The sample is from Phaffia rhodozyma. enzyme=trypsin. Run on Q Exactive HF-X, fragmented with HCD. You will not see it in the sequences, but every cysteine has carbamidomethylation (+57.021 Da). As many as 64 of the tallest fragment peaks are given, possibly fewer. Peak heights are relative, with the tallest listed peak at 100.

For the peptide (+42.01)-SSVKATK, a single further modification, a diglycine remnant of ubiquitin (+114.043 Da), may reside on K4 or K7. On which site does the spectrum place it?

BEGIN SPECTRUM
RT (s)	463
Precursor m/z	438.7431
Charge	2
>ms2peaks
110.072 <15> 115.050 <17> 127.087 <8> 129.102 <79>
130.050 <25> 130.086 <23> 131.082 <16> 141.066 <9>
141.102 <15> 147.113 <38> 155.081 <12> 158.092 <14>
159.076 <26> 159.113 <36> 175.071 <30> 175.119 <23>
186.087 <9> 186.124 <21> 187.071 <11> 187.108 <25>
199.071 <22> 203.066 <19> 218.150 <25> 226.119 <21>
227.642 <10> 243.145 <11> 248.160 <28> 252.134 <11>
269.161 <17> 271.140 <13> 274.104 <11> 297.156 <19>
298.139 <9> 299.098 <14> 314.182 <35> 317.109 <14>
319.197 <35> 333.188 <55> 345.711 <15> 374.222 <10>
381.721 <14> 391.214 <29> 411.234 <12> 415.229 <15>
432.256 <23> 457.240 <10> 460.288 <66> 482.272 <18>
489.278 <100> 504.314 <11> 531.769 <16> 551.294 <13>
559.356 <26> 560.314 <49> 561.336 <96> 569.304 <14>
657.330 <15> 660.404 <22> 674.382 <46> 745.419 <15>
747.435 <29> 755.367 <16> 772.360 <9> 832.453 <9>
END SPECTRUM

The peptide is (+42.01)-SSVK(+114.04)ATK, with the modification on K4. Checked against y1 at 147.113, y2 at 248.160 and y3 at 319.197: K4 fits, no fit for K7.

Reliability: confident
Interpreted peaks: 147.113 (y1); 248.160 (y2); 319.197 (y3); 561.336 (y4); 660.404 (y5); 747.435 (y6); 374.222 (y6(2+)); 130.050 (b1); 129.102 (y1-H2O); 130.086 (y1-NH3); 199.071 (b2-H2O); 298.139 (b3-H2O); 415.229 (internal K(+114.04)AT)
Probable co-eluting peptide: DSNAGVGTR (2+), giving 175.119 (y1); 203.066 (b2); 317.109 (b3); 333.188 (y3); 432.256 (y4); 489.278 (y5); 560.314 (y6)